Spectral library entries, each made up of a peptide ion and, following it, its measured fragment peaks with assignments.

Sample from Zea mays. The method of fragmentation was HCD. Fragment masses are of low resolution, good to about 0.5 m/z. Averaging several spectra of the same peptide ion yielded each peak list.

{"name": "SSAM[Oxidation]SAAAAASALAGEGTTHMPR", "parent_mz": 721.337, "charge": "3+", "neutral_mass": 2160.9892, "mz": [129.40,138.27,157.06,175.09,228.14,272.23,283.15,354.22,403.25,462.36,540.36,577.39,585.51,664.50,678.44,700.07,735.61,765.48,771.63,799.47,806.65,822.53,823.49,880.46,881.50,885.73,909.48,928.49,985.53,986.51,993.52,994.58,1006.53,1023.52,1056.58,1057.54,1169.65,1170.60,1240.66,1327.74], "intensity": [23,18,21,25,35,37,17,19,24,40,19,23,23,19,27,21,25,28,18,46,38,54,20,60,22,32,40,19,100,42,43,22,19,39,89,35,38,33,18,30], "annotation": ["","","b2-H2O or y1-H2O","b2 or y1","b3-H2O","y2","","","y3","","y4","","y11 2+","y13 2+","","y14 2+","y15 2+","","","y7","y17 2+","","","b20 2+","","y19 2+","","y8","y9","y9 isotope","b12","","","","y10","y10 isotope","y11","y11 isotope","y12","y13"]}
ID confidence: confident, 99%

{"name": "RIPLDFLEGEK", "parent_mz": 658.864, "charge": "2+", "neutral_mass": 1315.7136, "mz": [159.17,169.11,187.11,201.19,243.19,270.20,444.29,462.30,523.50,575.42,578.43,651.00,715.50,722.48,723.49,742.54,827.63,828.61,837.50,855.61,856.59,896.56,956.66,957.64,984.63,985.64,1013.67,1041.66,1042.66,1047.61,1048.63,1142.66,1143.69,1160.67,1161.69,1170.67,1171.69,1187.75,1188.70], "intensity": [6,6,16,15,14,37,27,42,11,18,19,25,13,63,27,100,39,19,14,72,34,7,39,24,98,59,12,60,43,42,27,43,28,11,8,77,55,4,16], "annotation": ["","","","","","b2","y4-H2O","y4","","y5","b5-NH3","","","y6","y6 isotope","b6","","","y7","b7","b7 isotope","","","","b8","b8 isotope","a9","b9","b9 isotope","y9","y9 isotope","","","y10","y10 isotope","b10","b10 isotope","",""]}
ID confidence: confident, 99%

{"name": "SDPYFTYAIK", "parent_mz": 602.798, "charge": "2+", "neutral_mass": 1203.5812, "mz": [129.38,130.15,136.02,147.14,157.09,169.16,175.07,185.10,203.09,233.21,234.20,260.25,261.17,331.32,336.19,394.23,408.23,412.33,483.30,491.29,494.34,501.95,509.34,567.48,595.42,596.45,644.38,646.38,654.36,672.46,725.40,742.52,743.47,744.41,757.47,846.48,905.56,906.55,1002.60,1003.62], "intensity": [18,14,21,22,31,6,22,7,16,75,8,16,33,12,11,9,8,7,16,7,12,69,6,6,22,12,8,6,6,6,9,100,39,8,6,10,72,22,32,10], "annotation": ["","","immonium Y","y1","","","a2","b2-H2O","b2","","","y2","","y3","","","","","","","y4","y8 2+","","","y5","","","","","","y6-NH3","y6","y6 isotope","","","","y7","y7 isotope","y8","y8 isotope"]}
ID confidence: confident, 99%

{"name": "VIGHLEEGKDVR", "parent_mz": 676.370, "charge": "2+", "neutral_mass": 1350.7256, "mz": [129.15,166.97,175.09,185.22,195.03,213.08,223.11,274.14,275.07,308.10,312.11,379.14,407.13,452.16,453.12,516.19,517.14,520.23,541.80,570.24,570.88,574.30,626.96,630.28,643.64,644.33,667.31,703.39,832.34,833.29,834.36,835.33,836.39,945.42,946.42,1047.41,1078.45,1079.44,1139.57,1140.61], "intensity": [8,14,15,21,18,8,11,100,11,10,8,14,16,24,14,12,11,9,22,39,9,14,18,15,67,38,17,11,32,12,26,44,13,42,19,8,15,12,24,10], "annotation": ["","","y1","a2","b2-H2O","b2","","y2","","","","a4","b4","","","","","b5","y9 2+","y10 2+","","y5","y11 2+","","","","parent-H2O 2+","y6","y7","y7 isotope","","b8","b8 isotope","y8","","","b10","b10 isotope","y10","y10 isotope"]}
ID confidence: confident, 99%